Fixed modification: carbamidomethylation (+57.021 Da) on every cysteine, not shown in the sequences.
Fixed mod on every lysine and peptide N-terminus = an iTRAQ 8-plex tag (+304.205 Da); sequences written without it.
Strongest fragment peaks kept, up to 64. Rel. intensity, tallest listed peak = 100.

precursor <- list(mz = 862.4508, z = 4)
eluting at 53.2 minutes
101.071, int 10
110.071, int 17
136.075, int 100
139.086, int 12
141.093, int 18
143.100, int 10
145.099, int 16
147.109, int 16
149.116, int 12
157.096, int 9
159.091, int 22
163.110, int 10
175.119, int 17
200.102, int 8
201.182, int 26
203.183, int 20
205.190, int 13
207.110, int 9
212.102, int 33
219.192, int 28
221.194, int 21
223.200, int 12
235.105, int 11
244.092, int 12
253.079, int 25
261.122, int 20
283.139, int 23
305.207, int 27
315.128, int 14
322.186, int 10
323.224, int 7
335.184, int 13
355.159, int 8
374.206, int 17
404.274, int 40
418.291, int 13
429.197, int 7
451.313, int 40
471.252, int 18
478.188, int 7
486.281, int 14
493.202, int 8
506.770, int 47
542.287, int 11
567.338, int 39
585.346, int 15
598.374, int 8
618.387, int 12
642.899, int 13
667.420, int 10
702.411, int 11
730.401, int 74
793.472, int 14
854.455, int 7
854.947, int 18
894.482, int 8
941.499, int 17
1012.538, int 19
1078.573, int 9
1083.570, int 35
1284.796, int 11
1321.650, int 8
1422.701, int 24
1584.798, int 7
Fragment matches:
* 136.075 = imm Y
* 730.401 = b3+
* 404.274 = b1+
* 567.338 = b2+
* 1083.570 = b7+
* 283.139 = int PNA
* 1012.538 = b6+
* 941.499 = b5+
* 110.071 = imm H
* 374.206 = int PYI
* 315.128 = int AQD
* 642.899 = y8++
* 618.387 = y5+
* 1284.796 = y8+
* 702.411 = a3+
* 101.071 = imm Q
* 894.482 = y13++
* 478.188 = int YAQD
Proposed peptides:
#1 VYYPNAAYAQDVAEDGMPHKPYILL: 90%
Modifications: only the fixed ones
Elemental formula: C146[13C]14H240N36[15N]2O44S
Precursor error: -2.9 ppm
Share of listed intensity explained: 39%
Cleavages seen: 9 of 24
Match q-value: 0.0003
Specificity: one end was not made by the enzyme

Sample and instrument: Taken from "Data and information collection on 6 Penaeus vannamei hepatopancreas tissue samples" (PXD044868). Sample species: Penaeus vannamei. The sample: material: hepatopancreas; treatment: white spot syndrome virus infection; time: 12 h post infection. Enzymatic digestion was performed using trypsin. Spectra were acquired on Q Exactive HF.